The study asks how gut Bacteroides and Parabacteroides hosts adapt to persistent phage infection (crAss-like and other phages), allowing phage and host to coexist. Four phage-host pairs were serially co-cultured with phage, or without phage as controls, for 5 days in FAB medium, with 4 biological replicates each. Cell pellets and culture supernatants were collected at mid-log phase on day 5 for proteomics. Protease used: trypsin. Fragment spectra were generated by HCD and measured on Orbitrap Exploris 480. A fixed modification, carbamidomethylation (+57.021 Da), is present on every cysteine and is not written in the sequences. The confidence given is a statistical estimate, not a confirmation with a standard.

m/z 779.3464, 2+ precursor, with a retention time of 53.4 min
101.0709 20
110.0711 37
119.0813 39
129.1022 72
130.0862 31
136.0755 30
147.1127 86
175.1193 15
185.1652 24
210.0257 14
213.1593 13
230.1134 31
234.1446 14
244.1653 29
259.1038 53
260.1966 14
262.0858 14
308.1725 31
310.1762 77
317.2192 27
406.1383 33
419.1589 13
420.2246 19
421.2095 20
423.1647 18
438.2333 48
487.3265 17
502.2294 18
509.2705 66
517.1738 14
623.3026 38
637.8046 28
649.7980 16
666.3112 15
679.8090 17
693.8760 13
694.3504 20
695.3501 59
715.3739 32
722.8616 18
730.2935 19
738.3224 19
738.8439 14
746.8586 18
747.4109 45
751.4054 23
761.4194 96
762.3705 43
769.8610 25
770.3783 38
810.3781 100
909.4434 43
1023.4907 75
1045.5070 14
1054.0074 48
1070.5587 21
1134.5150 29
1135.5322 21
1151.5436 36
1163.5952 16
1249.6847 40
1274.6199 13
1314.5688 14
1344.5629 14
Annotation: {"y1": 147.1127, "y2": 310.1762, "y3": 438.2333, "y4": 509.2705, "y5": 695.3501, "y6": 810.3781, "y7": 909.4434, "y8": 1023.4907, "y9": 1151.5436, "y10^2+": 649.7980, "b3": 259.1038, "b4": 406.1383, "y1-H2O": 129.1022, "y1-NH3": 130.0862, "y3-H2O": 420.2246, "y3-NH3": 421.2095, "y9-NH3": 1134.5150, "b5-NH3": 517.1738, "int NM(+15.99)": 262.0858, "imm(Q)": 101.0709, "imm(Y)": 136.0755}
Possible identities:
1) SGNM(+15.99)QNVDWAQYK at M+1, 90%
Theoretical neutral mass: 1555.6725 Da
Share of listed intensity explained: 47%
Backbone bonds with an ion: 10 of 12